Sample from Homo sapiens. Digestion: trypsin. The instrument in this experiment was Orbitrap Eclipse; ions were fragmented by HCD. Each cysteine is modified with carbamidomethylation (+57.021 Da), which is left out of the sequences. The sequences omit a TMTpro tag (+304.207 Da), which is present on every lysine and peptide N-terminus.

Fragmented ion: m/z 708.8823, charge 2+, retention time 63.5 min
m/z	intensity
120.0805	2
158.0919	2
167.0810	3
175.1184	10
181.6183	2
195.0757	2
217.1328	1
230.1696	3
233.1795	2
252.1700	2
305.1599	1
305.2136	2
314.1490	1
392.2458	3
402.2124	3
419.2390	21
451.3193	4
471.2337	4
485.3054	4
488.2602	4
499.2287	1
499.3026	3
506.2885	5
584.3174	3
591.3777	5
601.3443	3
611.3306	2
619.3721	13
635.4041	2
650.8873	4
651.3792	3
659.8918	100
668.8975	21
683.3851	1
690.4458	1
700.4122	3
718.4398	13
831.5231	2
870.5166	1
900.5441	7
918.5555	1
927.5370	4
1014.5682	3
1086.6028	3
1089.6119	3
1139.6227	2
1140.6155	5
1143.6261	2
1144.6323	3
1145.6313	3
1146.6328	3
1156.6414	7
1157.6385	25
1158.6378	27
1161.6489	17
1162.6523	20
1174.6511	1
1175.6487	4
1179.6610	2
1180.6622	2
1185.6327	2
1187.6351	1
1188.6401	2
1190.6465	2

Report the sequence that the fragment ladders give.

Precursor m/z 708.8823 at 2+ works out to 1415.750 Da neutral mass.

Take a proton (1.007) as the start and read the b series from the N-terminus:
b1 392.2458: +391.2385 = S with the terminal +304.21
b? 506.2885: +114.0427 = perhaps N, or G + G
b? 619.3721: +113.0836 = L/I
b? 718.4398: +99.0677 = V
b? 831.5231: +113.0833 = L/I
Last b ion to whole peptide (MH+, less water): 567.22 = a gap that this step does not resolve

These singly charged ions give only part of the sequence: S[114.0427]LVL[567.22]. Leu and Ile weigh the same, so both are written L.

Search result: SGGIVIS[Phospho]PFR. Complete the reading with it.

GG accounts for the 114.0427 gap (calc. 114.043).
S[Phospho]PFR accounts for the 567.22 gap (calc. 567.221).
The peptide's calculated mass is 1415.750 Da.

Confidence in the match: confident, 99%
Labelled peaks:
m/z 120.0805: immonium F
m/z 158.0919: y1-NH3+
m/z 175.1184: y1+
m/z 305.1599: y2-NH3+
m/z 305.2136: cleaved tag
m/z 392.2458: b1+
m/z 402.2124: y3-NH3+
m/z 419.2390: y3+
m/z 488.2602: y4-H3PO4+
m/z 506.2885: b3+
m/z 591.3777: a4+
m/z 601.3443: y5-H3PO4+
m/z 619.3721: b4+
m/z 659.8918: prec-H3PO4++
m/z 690.4458: a5+
m/z 700.4122: y6-H3PO4+
m/z 718.4398: b5+
m/z 831.5231: b6+
m/z 870.5166: y8-H3PO4+
m/z 900.5441: b7-H3PO4+
m/z 927.5370: y9-H3PO4+